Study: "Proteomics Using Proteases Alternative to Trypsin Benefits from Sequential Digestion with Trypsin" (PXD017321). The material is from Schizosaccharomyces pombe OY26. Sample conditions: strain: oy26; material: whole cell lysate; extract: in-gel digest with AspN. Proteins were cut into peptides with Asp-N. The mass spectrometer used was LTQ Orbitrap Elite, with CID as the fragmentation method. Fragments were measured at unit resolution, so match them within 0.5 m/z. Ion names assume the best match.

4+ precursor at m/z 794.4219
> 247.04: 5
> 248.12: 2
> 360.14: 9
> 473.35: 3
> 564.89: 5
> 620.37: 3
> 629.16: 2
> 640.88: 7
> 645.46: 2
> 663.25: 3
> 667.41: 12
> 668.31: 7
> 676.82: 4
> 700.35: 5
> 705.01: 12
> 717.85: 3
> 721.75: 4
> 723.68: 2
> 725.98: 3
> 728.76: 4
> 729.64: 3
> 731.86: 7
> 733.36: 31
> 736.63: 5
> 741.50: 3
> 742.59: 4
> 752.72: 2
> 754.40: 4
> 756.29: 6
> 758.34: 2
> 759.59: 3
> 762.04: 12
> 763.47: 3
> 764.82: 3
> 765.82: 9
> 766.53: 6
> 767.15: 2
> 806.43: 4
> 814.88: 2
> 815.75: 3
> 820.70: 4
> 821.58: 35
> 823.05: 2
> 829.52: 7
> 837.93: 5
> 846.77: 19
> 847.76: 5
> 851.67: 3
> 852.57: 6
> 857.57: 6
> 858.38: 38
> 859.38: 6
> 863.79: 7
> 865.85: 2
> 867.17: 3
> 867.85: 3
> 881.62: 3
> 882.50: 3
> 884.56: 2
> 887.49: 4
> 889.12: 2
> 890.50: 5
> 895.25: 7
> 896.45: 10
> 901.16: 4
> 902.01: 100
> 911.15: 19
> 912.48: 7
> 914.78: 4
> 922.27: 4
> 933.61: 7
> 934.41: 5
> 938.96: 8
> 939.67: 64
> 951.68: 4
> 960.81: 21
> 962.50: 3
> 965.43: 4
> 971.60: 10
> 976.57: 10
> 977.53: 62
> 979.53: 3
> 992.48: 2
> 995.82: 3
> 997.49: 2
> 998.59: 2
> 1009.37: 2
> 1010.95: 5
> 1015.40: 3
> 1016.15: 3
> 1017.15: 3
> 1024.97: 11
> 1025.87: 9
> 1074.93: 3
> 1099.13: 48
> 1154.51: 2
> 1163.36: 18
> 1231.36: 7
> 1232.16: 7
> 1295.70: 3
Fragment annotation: y6 = 763.47; y8 +QT = 992.48; y11(2+) +GKR = 667.41; y14(2+) +TKE = 846.77; y15(2+) +E = 911.15; y16(2+) +V = 960.81; y17(2+) +E = 1024.97; y20(3+) +HKF = 821.58; y23(3+) +ILQ = 939.67; b2 +DM = 247.04; b3 +L = 360.14; b4 +I = 473.35; b8 = 979.53
Sequence: DMLILQHKFEVETKEGKRQTRTC[Carbamidomethyl]TLL
Chance of being right: 99%
Mods: carbamidomethylation on C23
Formula: C137H232N40O42S2
Theoretical neutral mass: 3173.6689 Da
Mass error: -3.3 ppm
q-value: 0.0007
Protein match: Saccharopine dehydrogenase [NADP(+), L-glutamate-forming] (lys9, O59711)
Residues: 358-383
Taxon: Schizosaccharomyces pombe